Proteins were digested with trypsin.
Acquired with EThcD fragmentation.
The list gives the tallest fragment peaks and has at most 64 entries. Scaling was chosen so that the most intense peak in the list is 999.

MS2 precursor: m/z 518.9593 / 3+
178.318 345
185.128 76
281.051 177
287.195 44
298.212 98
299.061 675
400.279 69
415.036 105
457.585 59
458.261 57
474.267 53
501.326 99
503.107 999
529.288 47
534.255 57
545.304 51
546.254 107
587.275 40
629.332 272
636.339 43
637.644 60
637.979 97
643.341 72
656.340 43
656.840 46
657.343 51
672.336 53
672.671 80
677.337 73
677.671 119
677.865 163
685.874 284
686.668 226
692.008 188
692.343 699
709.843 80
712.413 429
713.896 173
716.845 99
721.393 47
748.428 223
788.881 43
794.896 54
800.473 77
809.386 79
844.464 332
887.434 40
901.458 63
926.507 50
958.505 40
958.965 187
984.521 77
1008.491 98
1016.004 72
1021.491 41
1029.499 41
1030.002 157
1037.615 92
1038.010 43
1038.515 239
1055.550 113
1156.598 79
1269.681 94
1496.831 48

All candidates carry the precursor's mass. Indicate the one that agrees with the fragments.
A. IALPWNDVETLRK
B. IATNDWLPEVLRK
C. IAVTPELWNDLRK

Answer: A, IALPWNDVETLRK.

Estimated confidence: 99%
Annotation: 185.128 (b2); 287.195 (z2); 298.212 (b3); 400.279 (z3); 457.585 (y11+++); 501.326 (z4); 629.332 (y10++); 677.865 (z11++); 685.874 (y11++); 712.413 (c6); 721.393 (y12++); 844.464 (z7); 926.507 (c8); 958.505 (z8); 1021.491 (b9-NH3); 1038.515 (b9); 1055.550 (c9); 1156.598 (c10); 1269.681 (c11)